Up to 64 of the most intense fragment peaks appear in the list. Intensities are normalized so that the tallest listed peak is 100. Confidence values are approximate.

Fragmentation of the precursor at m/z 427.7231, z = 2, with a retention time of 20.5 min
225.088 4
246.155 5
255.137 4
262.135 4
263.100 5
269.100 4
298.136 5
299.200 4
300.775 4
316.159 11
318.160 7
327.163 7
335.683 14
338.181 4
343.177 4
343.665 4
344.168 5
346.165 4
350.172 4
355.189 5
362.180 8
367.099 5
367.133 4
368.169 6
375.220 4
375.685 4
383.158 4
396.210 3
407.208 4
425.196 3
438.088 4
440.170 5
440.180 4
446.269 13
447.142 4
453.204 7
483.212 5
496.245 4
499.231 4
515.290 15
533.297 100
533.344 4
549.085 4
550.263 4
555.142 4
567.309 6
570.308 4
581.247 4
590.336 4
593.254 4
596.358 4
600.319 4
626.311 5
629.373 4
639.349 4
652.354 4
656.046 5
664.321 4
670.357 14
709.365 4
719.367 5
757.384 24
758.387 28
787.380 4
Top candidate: PSHSISAR (prob. 99%)
Modifications: none
Molecular formula: C35H59N13O12
Calculated mass: 853.4406 Da
Precursor mass error: -10.5 ppm
Intensity explained: 45%
Cleavages seen: 5 of 7
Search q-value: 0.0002
Observed mass: 853.432 Da
Residues the ladder does not order: I5-S6, A7-R8
Fragment assignments: y2 = 246.155 | y3-NH3 = 316.159 | y6-NH3²⁺ = 327.163 | y6²⁺ = 335.683 | int(HSI) = 338.181 | y4 = 446.269 | y5-H2O = 515.290 | y5 = 533.297 | y6-H2O = 652.354 | y6 = 670.357 | y7 = 757.384

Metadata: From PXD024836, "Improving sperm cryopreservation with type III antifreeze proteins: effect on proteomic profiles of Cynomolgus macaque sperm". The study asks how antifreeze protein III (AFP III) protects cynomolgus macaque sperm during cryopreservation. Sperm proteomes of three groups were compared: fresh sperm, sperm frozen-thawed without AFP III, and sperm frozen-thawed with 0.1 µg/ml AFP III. Enzymatic digestion was performed using trypsin. Data acquired on timsTOF Pro.